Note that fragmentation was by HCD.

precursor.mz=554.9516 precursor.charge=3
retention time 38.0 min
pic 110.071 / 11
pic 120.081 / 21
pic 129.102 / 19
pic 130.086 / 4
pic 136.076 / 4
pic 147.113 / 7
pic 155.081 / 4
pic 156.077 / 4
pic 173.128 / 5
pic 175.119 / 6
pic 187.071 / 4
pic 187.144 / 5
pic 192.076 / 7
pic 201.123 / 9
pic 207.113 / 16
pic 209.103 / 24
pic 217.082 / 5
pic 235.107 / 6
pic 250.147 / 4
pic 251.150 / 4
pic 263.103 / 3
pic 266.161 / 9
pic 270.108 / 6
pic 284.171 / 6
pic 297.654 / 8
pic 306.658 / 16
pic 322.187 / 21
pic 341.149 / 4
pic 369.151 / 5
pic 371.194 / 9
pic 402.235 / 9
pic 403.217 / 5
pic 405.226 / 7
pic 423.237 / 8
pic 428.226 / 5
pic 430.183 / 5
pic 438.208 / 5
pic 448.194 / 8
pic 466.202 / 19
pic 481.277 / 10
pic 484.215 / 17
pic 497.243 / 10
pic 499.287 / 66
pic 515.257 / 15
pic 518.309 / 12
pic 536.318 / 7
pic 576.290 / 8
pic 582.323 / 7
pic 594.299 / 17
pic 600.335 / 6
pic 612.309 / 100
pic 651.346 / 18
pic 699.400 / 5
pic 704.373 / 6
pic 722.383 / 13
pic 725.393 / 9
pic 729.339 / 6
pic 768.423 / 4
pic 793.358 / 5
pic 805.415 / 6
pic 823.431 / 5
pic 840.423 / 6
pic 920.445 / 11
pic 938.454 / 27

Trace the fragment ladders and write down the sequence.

Neutral mass 1661.833 Da (precursor m/z 554.9516, 3+).

Reading the y ions from the C-terminus, with water plus a proton (19.018) as the start:
y1 147.113: +128.095 = K
y2 284.171: +137.058 = H
y4 428.226: +144.055 = perhaps G + S (order unknown)
y5 515.257: +87.031 = S
y6 612.309: +97.052 = P
y7 725.393: +113.084 = L/I
y8 840.423: +115.030 = D
End of the y ladder to MH+: 822.42 = residues not identified by this step

In the b series, reading runs from the N-terminus and begins at a proton (1.007):
b2 209.103: +208.096 = perhaps A + H (order unknown)
b3 322.187: +113.084 = L/I
b4 423.237: +101.050 = T
b5 536.318: +113.081 = L/I
b6 651.346: +115.028 = perhaps D
b7 722.383: +71.037 = A
b8 823.431: +101.048 = T
b9 938.454: +115.023 = D

From these steps alone: (208.096 Da)LTL(115.028 Da)ATDLPS(144.055 Da)HK. L = Leu or Ile.

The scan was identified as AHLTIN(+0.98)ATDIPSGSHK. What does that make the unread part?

- AH: calculated 208.096, observed 208.096
- N(+0.98): calculated 115.027, observed 115.028
- GS: calculated 144.053, observed 144.055
Peptide mass: 1661.837 Da (calculated).

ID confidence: confident, 99%
Fragment matches: 612.309 -> y6, 938.454 -> b9, 209.103 -> b2, 322.187 -> b3, 466.202 -> int. PSGSH, 129.102 -> y1-18, 651.346 -> b6, 594.299 -> y6-18, 306.658 -> y6^2+, 515.257 -> y5, 722.383 -> b7, 518.309 -> b5-18, 110.071 -> imm. H, 920.445 -> b9-18, 497.243 -> y5-18, 266.161 -> y2-18, 725.393 -> y7, 297.654 -> y6-18^2+, 423.237 -> b4, 405.226 -> b4-18, 147.113 -> y1, 536.318 -> b5, 840.423 -> y8, 284.171 -> y2, 805.415 -> b8-18, 704.373 -> b7-18, 217.082 -> int. TD, 369.151 -> int. SGSH, 428.226 -> y4, 403.217 -> b8-18^2+, 823.431 -> b8, 130.086 -> y1-17, 251.150 -> int. HL, 187.071 -> int. N(+0.98)A